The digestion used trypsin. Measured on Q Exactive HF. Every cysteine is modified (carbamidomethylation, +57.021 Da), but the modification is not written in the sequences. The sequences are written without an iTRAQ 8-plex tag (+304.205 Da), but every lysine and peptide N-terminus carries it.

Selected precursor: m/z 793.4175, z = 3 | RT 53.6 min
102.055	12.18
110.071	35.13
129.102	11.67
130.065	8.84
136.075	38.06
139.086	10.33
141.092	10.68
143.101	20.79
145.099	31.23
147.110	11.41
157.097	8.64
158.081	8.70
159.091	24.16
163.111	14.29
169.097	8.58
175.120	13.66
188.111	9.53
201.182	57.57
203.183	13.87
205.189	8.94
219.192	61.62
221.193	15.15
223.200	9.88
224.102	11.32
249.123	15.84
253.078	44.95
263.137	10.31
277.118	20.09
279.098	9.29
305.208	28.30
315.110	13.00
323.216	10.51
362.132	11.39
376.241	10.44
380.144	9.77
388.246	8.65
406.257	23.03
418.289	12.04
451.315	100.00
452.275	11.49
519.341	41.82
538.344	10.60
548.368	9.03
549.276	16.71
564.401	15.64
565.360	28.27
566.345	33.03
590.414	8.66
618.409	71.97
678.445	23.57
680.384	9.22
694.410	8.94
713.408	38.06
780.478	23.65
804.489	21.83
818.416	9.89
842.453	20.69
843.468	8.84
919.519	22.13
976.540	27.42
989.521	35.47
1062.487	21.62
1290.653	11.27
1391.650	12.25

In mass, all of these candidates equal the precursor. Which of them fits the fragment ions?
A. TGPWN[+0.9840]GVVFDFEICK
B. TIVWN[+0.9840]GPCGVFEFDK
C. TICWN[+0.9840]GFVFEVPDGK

Candidate B, TIVWN[+0.9840]GPCGVFEFDK. In terms of matched b and y ions, the counts are 2 for A, 12 for B and 3 for C.

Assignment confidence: confident, 99%
Marked peaks:
  451.315 y1
  566.345 y2
  713.408 y3
  842.453 y4
  989.521 y5
  406.257 b1
  519.341 b2
  618.409 b3
  804.489 b4
  919.519 b5
  976.540 b6
  1290.653 b9
  590.414 a3
  315.110 internal GPC
  102.055 immonium E
  159.091 immonium W